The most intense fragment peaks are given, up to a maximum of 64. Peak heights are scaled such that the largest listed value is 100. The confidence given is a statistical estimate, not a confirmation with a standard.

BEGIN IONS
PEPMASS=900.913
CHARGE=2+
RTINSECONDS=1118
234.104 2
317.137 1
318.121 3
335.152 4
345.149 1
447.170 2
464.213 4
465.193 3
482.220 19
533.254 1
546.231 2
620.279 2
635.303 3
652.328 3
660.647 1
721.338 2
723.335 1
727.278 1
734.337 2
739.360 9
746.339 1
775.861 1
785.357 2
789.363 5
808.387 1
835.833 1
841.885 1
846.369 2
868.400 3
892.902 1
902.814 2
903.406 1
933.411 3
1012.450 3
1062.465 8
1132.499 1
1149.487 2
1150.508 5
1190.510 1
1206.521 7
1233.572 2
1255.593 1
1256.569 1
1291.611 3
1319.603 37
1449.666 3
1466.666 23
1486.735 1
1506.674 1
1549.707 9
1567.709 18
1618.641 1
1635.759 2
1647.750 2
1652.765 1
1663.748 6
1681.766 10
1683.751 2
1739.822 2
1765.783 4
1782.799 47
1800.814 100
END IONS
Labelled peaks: {"234.104": "y2 +NT", "335.152": "y3 +T", "482.220": "y4 +F", "652.328": "y6 +GI", "739.360": "y7 +S", "868.400": "y8 +E", "1012.450": "y10 +GS", "1255.593": "y12 +SR", "546.231": "b5", "789.363": "b7 +SR", "846.369": "b8 +G", "933.411": "b9 +S", "1062.465": "b10 +E", "1149.487": "b11 +S", "1206.521": "b12 +G", "1319.603": "b13 +I", "1466.666": "b14 +F", "1567.709": "b15 +T", "1681.766": "b16 +N", "317.137": "y3-H2O", "318.121": "y3-NH3", "464.213": "y4-H2O", "465.193": "y4-NH3", "635.303": "y6-NH3", "721.338": "y7-H2O", "1150.508": "y11-H2O", "734.337": "y14-H2O++", "1683.751": "y16-H2O", "1132.499": "b11-NH3", "1449.666": "b14-NH3", "1549.707": "b15-H2O", "775.861": "b15-NH3++", "1663.748": "b16-H2O", "1291.611": "a13", "1800.814": "p", "447.170": "int. SETE"}
Suggested sequence: VSETESRGSESGIFTNT 99%
Modifications: none; Formula: C73H117N21O32; Monoisotopic mass: 1799.8174 Da; Stretches of unproven order: V1-E5, S6-R7

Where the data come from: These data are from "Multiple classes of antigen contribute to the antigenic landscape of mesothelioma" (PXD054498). Species of origin: Homo sapiens. Recorded for this sample: material: pleural effusion cells; clinical group: epithelioid malignant pleural mesothelioma; extract: HLA class I peptides (W6/32 immunoprecipitation). No digest: the peptides were measured without adding a protease. The experiment used Bruker Daltonics timsTOF series as its mass spectrometer.